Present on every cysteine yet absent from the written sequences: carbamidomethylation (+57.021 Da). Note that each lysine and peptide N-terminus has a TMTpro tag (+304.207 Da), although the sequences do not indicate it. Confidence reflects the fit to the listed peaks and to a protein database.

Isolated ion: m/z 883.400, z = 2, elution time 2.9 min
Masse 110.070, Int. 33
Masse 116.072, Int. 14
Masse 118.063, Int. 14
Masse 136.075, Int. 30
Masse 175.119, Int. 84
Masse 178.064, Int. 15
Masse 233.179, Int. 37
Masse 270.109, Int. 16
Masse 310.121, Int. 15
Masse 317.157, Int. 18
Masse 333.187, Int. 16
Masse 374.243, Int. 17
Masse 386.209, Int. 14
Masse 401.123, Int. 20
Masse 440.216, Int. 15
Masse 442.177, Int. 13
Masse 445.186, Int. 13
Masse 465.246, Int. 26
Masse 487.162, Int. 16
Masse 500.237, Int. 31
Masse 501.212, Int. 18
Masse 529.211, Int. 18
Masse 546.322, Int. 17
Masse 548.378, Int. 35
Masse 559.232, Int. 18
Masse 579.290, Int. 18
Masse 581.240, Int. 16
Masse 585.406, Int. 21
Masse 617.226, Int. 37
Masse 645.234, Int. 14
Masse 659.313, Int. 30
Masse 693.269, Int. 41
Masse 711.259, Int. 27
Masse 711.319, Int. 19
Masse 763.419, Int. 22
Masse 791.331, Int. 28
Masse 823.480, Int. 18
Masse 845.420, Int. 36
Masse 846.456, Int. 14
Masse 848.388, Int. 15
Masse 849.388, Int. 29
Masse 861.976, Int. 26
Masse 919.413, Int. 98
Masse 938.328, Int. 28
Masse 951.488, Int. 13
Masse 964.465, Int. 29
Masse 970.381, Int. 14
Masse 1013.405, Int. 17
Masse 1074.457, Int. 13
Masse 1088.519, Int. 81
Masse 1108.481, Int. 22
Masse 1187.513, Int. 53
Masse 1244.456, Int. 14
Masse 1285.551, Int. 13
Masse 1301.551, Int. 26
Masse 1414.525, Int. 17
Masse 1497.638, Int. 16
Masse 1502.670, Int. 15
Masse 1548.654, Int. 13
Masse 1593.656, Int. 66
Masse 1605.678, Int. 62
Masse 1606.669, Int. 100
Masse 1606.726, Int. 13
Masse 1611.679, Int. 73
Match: CNPGDVCYYASR (confidence 99%)
Modified residues: only the fixed ones | Monoisotopic mass: 1764.7884 Da | Bonds covered: 6 of 11 | Protein match: Collagen alpha-2(IV) chain (COL4A2, P08572) | Taxon: Homo sapiens | Precursor neutral mass: 1764.785 Da | Residues whose order the peaks leave open: P3-D5, V6-C7, A10-S11
Peak labels: 136.075 Y immonium, 175.119 y1, 333.187 y3, 465.246 b1, 579.290 b2, 659.313 y5, 848.388 b5, 1187.513 y10, 1301.551 y11

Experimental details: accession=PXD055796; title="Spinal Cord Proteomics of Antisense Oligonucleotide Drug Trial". Organism of origin: Homo sapiens. The sample: run type: fraction series; material: spinal cord tissue; extract: high-pH reversed-phase peptide fraction; fraction: 60. Proteins were subjected to digestion with trypsin. Spectra from Orbitrap Astral, fragmentation method HCD.